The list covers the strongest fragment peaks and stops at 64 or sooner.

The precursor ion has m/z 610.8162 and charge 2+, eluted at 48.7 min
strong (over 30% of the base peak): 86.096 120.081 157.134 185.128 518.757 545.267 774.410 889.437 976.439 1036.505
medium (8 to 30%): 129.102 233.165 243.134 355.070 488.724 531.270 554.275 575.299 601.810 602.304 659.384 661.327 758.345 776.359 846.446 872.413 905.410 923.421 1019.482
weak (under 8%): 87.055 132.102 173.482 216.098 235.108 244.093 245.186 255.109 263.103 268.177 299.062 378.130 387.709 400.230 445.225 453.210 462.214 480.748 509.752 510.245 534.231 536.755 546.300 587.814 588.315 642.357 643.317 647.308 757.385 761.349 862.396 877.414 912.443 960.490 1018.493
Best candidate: ALFDDRKNEL
Estimated confidence: secure, 99%
Runners-up: none
Mods: none
Elemental formula: C53H85N15O18
Calculated mass: 1219.6197 Da
Explained intensity: 75%
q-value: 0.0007
Source protein: ATP-dependent RNA helicase DHX58 (DHX58, Q96C10)
Protein's organism: Homo sapiens
Observed mass: 1219.618 Da
Assignments: y1 at 132.102, y5 at 659.384, y6 at 774.410, y6²⁺ at 387.709, y7 at 889.437, y7²⁺ at 445.225, y8 at 1036.505, y8²⁺ at 518.757, y9²⁺ at 575.299, b2 at 185.128, b7 at 846.446, b8 at 960.490, b8²⁺ at 480.748, b9²⁺ at 545.267, y2-H2O at 243.134, y5-NH3 at 642.357, y6-NH3 at 757.385, y7-NH3 at 872.413, y8-H2O at 1018.493, y8-NH3 at 1019.482, y8-H2O²⁺ at 509.752, y8-NH3²⁺ at 510.245, b9-NH3²⁺ at 536.755, a2 at 157.134, parent-H2O²⁺ at 601.810, parent-NH3²⁺ at 602.304, internal NE-CO at 216.098, internal FD-CO at 235.108, internal NE at 244.093, internal FD at 263.103, internal FDD at 378.130, internal DRK at 400.230, internal FDDR at 534.231, L/I immonium at 86.096, N immonium at 87.055, F immonium at 120.081
Probable co-eluting peptide: KM[Oxidation]LEENTNIL, charge 2, m/z 610.81; its peaks: y2 at 245.186, b5 at 647.308, b6 at 761.349, b7 at 862.396, b8 at 976.439

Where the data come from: The sample originates from Homo sapiens. The sample: run type: fraction series; strain: SK-N-MC expressing HLA-A*02:01; material: cells; health: Ewing sarcoma; treatment: interferon gamma; dose: 100 IU/mL; time: 24 h; extract: HLA class I peptides (bb7.2 immunoprecipitation); fraction: 9. There was no protease digestion in this experiment. Instrument used: Orbitrap Fusion. Fragmentation used: HCD.